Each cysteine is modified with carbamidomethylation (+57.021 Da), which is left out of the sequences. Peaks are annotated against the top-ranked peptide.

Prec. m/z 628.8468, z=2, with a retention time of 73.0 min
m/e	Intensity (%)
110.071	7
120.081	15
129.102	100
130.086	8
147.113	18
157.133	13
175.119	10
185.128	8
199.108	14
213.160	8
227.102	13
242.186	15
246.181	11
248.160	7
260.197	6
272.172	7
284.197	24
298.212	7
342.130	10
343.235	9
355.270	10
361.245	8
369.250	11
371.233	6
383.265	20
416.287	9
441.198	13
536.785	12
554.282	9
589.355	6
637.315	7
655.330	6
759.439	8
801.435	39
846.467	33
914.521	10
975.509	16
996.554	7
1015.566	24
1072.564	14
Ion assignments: a2 at 157.13 | y1 at 175.12 | b2 at 185.13 | y2 at 272.17 | y10^2+ at 536.79 | y7 at 759.44 | y8 at 846.47 | y9 at 975.51 | y10 at 1072.56
Putative peptide: AIPESSSTLVPR [0.99]
Formula: C54H93N15O19
Calculated monoisotopic mass: 1255.6772 Da
Precursor error: +1.5 ppm
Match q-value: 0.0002
Protein match: Adenine nucleotide translocase lysine N-methyltransferase (Antkmt, Q501J2)
Likely interfering peptide: LKTLPDEVLTK/2 at m/z 628.88, with y1 at 147.11 | b2 at 242.19 | y2 at 248.16 | b3 at 343.24 | y3 at 361.25 | y5 at 589.36 | y7 at 801.44 | y8 at 914.52 | y9 at 1015.57

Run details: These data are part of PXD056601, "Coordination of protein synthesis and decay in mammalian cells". Sample source (organism): Mus musculus. FASP digestion (TCEP reduction, iodoacetamide alkylation, trypsin/LysC), C18 StageTip desalting; nanoLC on 50 cm C18 column, 150 min gradient, Orbitrap Exploris 480, data-dependent HCD acquisition, label-free quantification. Protease for the digest: trypsin. The mass spectrometer used was Orbitrap Exploris 480, with HCD as the fragmentation method.